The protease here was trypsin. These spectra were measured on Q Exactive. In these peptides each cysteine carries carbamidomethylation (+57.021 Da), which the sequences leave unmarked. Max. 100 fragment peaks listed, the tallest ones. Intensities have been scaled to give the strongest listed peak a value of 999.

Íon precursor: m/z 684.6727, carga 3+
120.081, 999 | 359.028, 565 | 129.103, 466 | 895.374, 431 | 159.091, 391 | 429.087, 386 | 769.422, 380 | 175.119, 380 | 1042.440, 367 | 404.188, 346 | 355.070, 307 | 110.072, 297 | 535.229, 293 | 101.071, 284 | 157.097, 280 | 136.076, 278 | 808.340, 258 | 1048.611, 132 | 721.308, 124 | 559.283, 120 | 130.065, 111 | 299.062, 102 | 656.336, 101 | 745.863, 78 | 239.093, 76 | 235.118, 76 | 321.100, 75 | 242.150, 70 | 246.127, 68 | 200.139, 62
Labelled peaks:
| m/z | ion |
|---|---|
| 175.119 | y1 |
| 404.188 | y4 |
| 535.229 | y5 |
| 721.308 | y6 |
| 808.340 | y7 |
| 895.374 | y8 |
| 1042.440 | y9 |
| 559.283 | b5 |
| 656.336 | b6 |
| 769.422 | b7 |
| 242.150 | int(IQ) |
| 101.071 | Imm-Q |
| 120.081 | Imm-F |
| 136.076 | Imm-Y |
| 159.091 | Imm-W |
Leading candidate: LPYNAPLIQFSSWMGGDR (prob. 70%); LPYNAPIIQFSSWMGGDR (prob. 30%)
The I/L forms fit the peaks equally well.